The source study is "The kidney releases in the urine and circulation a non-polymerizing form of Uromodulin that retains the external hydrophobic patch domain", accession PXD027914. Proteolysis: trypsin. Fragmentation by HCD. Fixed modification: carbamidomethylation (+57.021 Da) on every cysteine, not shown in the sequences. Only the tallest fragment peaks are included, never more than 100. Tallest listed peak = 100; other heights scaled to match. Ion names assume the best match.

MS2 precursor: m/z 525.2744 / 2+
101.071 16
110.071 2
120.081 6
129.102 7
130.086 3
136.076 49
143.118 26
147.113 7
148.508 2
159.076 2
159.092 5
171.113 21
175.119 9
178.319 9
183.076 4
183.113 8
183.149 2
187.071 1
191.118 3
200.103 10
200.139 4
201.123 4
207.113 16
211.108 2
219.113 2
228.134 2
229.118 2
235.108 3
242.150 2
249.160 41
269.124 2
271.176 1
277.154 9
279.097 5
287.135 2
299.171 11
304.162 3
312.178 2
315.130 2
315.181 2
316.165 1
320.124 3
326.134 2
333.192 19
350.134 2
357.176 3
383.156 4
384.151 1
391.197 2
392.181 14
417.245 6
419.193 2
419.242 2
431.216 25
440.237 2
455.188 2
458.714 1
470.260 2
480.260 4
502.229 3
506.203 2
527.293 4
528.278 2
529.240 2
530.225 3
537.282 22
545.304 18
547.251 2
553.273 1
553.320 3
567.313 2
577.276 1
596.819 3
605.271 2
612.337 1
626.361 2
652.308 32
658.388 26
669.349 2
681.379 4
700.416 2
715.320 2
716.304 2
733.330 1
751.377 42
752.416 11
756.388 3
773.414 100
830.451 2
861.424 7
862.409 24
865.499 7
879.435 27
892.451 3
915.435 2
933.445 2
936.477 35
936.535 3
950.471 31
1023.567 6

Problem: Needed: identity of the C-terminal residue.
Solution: It is lysine (K).

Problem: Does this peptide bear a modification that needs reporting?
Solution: Negative.

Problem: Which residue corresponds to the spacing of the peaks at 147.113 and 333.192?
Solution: Observed 186.079, residue mass 186.079, matched to tryptophan (W).

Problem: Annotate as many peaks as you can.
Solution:
147.11 → y1
333.19 → y2
480.26 → y3
537.28 → y4
652.31 → y5
751.38 → y6
879.44 → y7
950.47 → y8
171.11 → b2
299.17 → b3
129.10 → y1-H2O
130.09 → y1-NH3
315.18 → y2-H2O
316.17 → y2-NH3
861.42 → y7-H2O
862.41 → y7-NH3
431.22 → y7-H2O^2
933.45 → y8-NH3
143.12 → a2
271.18 → a3
320.12 → internal DGF
419.19 → internal VDGF
506.20 → internal DGFW
101.07 → immonium Q
120.08 → immonium F
159.09 → immonium W

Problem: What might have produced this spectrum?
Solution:
- VAQVDGFWK: 99%
Another precursor seems to contribute: LYDIQLER (2+, m/z 525.28): y1 175.12, b2 277.15, y2 304.16, b3 392.18, y3 417.25, y4 545.30, y5 658.39, y6 773.41, y7 936.48